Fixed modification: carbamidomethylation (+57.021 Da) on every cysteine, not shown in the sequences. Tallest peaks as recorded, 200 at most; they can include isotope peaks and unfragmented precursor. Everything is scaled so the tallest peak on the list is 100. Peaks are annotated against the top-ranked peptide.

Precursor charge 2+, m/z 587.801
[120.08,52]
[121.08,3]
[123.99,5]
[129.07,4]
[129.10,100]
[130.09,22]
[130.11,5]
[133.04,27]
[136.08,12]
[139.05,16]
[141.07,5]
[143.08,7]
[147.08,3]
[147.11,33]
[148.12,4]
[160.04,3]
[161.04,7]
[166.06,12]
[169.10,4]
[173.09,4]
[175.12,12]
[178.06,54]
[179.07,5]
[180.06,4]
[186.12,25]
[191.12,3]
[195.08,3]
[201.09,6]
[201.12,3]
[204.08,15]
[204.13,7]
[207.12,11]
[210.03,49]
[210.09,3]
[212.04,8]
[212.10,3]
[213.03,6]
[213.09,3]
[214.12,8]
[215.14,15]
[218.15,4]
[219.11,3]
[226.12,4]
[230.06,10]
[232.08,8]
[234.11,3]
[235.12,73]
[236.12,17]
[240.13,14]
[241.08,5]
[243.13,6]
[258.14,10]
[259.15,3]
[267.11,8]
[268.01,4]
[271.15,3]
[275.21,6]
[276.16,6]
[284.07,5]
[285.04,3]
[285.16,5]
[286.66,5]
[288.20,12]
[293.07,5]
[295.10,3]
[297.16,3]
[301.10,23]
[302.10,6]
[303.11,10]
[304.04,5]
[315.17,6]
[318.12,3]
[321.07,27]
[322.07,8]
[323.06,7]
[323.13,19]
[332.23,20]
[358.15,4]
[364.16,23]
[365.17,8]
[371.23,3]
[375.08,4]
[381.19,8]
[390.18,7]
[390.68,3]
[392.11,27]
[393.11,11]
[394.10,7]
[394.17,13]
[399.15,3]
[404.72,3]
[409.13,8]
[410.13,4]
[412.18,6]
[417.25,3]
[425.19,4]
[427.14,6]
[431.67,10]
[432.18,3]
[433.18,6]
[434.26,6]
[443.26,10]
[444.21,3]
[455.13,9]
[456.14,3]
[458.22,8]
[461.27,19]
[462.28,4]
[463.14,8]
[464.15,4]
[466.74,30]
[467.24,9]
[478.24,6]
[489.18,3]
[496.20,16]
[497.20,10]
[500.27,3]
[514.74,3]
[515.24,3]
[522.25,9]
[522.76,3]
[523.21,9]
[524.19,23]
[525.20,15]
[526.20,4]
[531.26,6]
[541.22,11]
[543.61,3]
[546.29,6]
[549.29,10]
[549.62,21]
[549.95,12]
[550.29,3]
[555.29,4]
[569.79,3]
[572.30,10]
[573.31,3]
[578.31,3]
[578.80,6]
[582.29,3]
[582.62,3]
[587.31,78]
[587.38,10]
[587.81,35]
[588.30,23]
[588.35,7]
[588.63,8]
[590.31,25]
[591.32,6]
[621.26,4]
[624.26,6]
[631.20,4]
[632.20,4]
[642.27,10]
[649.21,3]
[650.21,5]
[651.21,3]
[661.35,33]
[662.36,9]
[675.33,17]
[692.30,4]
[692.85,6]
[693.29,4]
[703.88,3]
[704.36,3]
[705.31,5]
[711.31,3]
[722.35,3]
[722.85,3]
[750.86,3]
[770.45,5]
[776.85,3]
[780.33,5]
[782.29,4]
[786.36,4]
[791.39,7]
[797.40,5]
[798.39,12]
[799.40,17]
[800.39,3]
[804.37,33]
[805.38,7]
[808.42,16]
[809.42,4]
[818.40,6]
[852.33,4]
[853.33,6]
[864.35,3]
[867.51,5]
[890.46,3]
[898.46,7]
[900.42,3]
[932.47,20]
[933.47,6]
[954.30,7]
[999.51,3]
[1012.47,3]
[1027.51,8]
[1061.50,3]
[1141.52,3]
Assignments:
- 175.12: y1
- 215.14: a2
- 243.13: b2
- 288.20: y2
- 371.23: b3
- 417.25: y3
- 458.22: y7-NH3++
- 466.74: y7++
- 467.24: y7++ iso1
- 500.27: b4
- 522.25: y8-H2O++
- 522.76: y8-H2O++ iso1
- 531.26: y8++
- 546.29: y4
- 578.80: prec-H2O++
- 675.33: y5
- 786.36: y6-H2O
- 804.37: y6
- 805.38: y6 iso1
- 932.47: y7
- 933.47: y7 iso1
- 1061.50: y8
Proposed sequence: LEKEEEEIR (strong, 90%)
Elemental formula: C49H83N13O20; Monoisotopic mass: 1173.5877 Da; Organism: Homo sapiens

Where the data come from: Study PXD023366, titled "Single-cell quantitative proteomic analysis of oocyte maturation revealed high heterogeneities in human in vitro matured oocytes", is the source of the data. Sample origin: Homo sapiens. The sample: material: oocyte (single cell); time: metaphase II; treatment: in vitro maturation. The proteins had been digested by trypsin. Peptides were fragmented with HCD and the spectra were recorded on Q Exactive HF.